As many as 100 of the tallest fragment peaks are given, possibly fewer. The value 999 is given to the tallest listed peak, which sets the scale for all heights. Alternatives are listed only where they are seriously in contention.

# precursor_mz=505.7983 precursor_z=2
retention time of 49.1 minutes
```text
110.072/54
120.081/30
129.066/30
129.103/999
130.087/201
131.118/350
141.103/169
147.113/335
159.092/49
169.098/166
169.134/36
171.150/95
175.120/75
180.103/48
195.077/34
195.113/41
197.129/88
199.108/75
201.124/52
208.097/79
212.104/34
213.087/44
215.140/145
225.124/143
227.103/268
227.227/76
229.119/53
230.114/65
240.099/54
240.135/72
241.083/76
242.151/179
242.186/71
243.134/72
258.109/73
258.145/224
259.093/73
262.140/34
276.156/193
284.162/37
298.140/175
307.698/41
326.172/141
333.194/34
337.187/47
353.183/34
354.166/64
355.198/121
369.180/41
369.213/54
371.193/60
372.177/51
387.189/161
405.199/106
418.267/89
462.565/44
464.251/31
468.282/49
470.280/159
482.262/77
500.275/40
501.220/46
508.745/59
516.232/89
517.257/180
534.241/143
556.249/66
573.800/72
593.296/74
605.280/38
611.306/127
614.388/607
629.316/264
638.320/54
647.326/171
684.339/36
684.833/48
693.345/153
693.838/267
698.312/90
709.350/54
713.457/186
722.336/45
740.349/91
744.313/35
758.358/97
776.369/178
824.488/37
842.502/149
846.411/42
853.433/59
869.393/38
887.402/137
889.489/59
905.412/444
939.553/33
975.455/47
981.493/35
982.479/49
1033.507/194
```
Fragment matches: 147.113 y1 +K; 418.267 y4 +SAL; 614.388 y6 +PV; 307.698 y6^2; 713.457 y7 +V; 842.502 y8 +E; 939.553 y9 +P; 470.280 y9^2; 169.098 b2 +AP; 298.140 b3 +E; 129.103 y1-H2O; 130.087 y1-NH3; 242.186 y2-H2O; 824.488 y8-H2O; 141.103 a2; 240.135 int. VSA-H2O; 258.145 int. VSA; 284.162 int. PVS; 326.172 int. PEV; 355.198 int. PVSA; 468.282 int. PVSAL
Putative peptide: APEVPVSALK
P(correct): 0.99
Formula: C46H79N11O14
Monoisotopic mass: 1009.5808 Da
Matched intensity: 36%
Bonds covered: 6 of 9
Protein: Death-inducer obliterator 1 (si:ch73-181d5.4, E7FB55)
Taxon: Danio rerio
Observed mass: 1009.582 Da
Residues whose order the peaks leave open: P5-V6, S7-L9
Looks chimeric with: LQELKEELEEEK, charge 3, m/z 506.26; its peaks: 242.151 b2; 276.156 y2; 371.193 b3; 405.199 y3; 534.241 y4; 647.326 y5; 776.369 y6; 905.412 y7; 1033.507 y8

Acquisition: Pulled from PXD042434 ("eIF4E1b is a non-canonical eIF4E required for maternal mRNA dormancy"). The sample analysed here came from Danio rerio. Cleaved with trypsin. The peptide ions were fragmented by HCD.